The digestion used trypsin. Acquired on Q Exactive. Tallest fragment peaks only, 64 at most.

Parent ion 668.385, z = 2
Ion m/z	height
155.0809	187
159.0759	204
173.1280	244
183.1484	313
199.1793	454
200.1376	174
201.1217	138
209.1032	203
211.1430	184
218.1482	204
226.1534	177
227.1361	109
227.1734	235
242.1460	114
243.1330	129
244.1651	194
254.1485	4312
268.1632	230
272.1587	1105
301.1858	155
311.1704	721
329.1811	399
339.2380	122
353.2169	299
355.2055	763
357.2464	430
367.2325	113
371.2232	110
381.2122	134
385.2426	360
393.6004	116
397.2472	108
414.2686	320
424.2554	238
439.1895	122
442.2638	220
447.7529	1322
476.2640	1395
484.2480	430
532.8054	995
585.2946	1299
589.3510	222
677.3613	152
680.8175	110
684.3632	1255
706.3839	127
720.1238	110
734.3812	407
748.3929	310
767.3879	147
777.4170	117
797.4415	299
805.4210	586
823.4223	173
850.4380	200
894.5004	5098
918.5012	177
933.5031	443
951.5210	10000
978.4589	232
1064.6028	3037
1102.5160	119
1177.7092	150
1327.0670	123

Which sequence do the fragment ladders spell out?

For precursor m/z 668.385 and charge 2+: neutral mass 1334.755 Da.

Beginning at water plus a proton (19.018), read the y ions from the C-terminus:
y2 218.1482: +199.1304 = tentatively A + K, order unknown
y3 355.2055: +137.0573 = H
y4 484.2480: +129.0425 = E
y5 585.2946: +101.0466 = T
y6 684.3632: +99.0686 = V
y7 797.4415: +113.0783 = L/I
y8 894.5004: +97.0589 = P
y9 951.5210: +57.0206 = G
y10 1064.6028: +113.0818 = L/I
End of the y ladder to MH+: 271.16 = residues not identified by this step

Start at 1.007 (a proton) and follow the b series from the N-terminus:
b2 159.0759: +158.0686 = tentatively A + S, or G + T, order unknown
b3 272.1587: +113.0828 = L/I
b4 385.2426: +113.0839 = L/I
b5 442.2638: +57.0212 = G

Partial sequence: <158.0686>LLGPLVTEH<199.1304>. Mass does not tell L from I, so L stands for either.

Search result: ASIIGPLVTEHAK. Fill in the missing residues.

Gap 158.0686 -> AS (158.069)
Gap 199.1304 -> AK (199.132)
Total: 1334.756 Da calculated, 1334.755 Da from the precursor.

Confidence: 0.99
Ion assignments: y2 = 218.1482 | y3 = 355.2055 | y4 = 484.2480 | y5 = 585.2946 | y6 = 684.3632 | y7 = 797.4415 | y8 = 894.5004 | y8^2+ = 447.7529 | y9 = 951.5210 | y9^2+ = 476.2640 | y10 = 1064.6028 | y10^2+ = 532.8054 | y11^2+ = 589.3510 | b2 = 159.0759 | b3 = 272.1587 | b4 = 385.2426 | b5 = 442.2638 | y2-H2O = 200.1376 | y2-NH3 = 201.1217 | y9-H2O = 933.5031 | b3-H2O = 254.1485 | b4-H2O = 367.2325 | b5-H2O = 424.2554 | a3 = 244.1651 | a4 = 357.2464 | a5 = 414.2686 | int. GP = 155.0809 | int. PL-CO = 183.1484 | int. II-CO = 199.1793 | int. HA = 209.1032 | int. PL = 211.1430 | int. II = 227.1734 | int. IGP = 268.1632 | int. TEHA = 439.1895 | int. PLVTEH = 677.3613